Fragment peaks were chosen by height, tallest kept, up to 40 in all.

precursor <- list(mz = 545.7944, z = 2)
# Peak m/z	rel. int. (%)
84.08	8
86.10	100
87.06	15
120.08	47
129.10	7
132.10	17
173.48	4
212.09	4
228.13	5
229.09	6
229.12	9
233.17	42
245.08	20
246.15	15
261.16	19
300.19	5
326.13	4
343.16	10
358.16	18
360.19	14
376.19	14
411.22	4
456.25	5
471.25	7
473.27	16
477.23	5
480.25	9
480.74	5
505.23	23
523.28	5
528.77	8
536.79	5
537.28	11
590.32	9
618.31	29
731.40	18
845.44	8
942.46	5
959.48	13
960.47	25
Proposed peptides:
  FIDEILNNI [0.99]
Mods: none | Elemental formula: C50H79N11O16 | Monoisotopic mass: 1089.5706 Da | Mass error: +3.3 ppm | Backbone bonds with an ion: 7 of 8 | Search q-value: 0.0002 | Species: Homo sapiens | Measured neutral mass: 1089.574 Da | Order taken from the database: F1-I2
Peaks accounted for:
86.10,imm. L/I
87.06,imm. N
120.08,imm. F
132.10,y1
228.13,y2-H2O
229.09,internal NN
229.12,y2-NH3
233.17,a2
245.08,internal DE
246.15,y2
261.16,b2
343.16,y3-NH3
358.16,internal IDE
360.19,y3
376.19,b3
456.25,y4-NH3
471.25,internal IDEI
473.27,y4
477.23,a4
505.23,b4
536.79,precursor-H2O++
537.28,precursor-NH3++
590.32,a5
618.31,b5
731.40,b6
845.44,b7
942.46,b8-NH3
959.48,b8

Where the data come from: The biological source of the sample is Homo sapiens. Conditions of this sample: run type: fraction series; strain: SK-N-MC expressing HLA-A*02:01; material: cells; health: Ewing sarcoma; treatment: interferon gamma; dose: 100 IU/mL; time: 24 h; extract: HLA class I peptides (bb7.2 immunoprecipitation); fraction: 3. The samples were not digested with a protease. MS2 spectra: HCD, acquired on Orbitrap Fusion.